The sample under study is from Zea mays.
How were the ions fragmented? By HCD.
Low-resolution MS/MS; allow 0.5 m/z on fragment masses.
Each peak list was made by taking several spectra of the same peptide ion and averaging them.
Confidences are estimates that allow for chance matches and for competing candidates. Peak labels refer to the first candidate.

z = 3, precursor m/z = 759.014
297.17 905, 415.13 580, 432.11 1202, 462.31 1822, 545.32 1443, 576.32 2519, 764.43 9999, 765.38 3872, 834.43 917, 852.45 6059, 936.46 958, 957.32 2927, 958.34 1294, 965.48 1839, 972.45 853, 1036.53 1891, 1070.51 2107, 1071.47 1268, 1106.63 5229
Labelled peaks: 462.31 is y4, 576.32 is y5, 764.43 is y7, 1106.63 is y11, 957.32 is b10, 1070.51 is b11, 834.43 is y8-NH3, 972.45 is b11-H3PO4, 765.38 is y7 13C, 958.34 is b10 13C, 1071.47 is b11 13C
Call: SSS[Phospho]AIGGSDDLVAALSGMNLSSR
Conf.: 25%
Not ruled out: SS[Phospho]SAIGGSDDLVAALSGMNLSSR, 25%; S[Phospho]SSAIGGSDDLVAALSGMNLSSR, 25%; SSSAIGGS[Phospho]DDLVAALSGMNLSSR, 10%
These differ only in where the modification sits.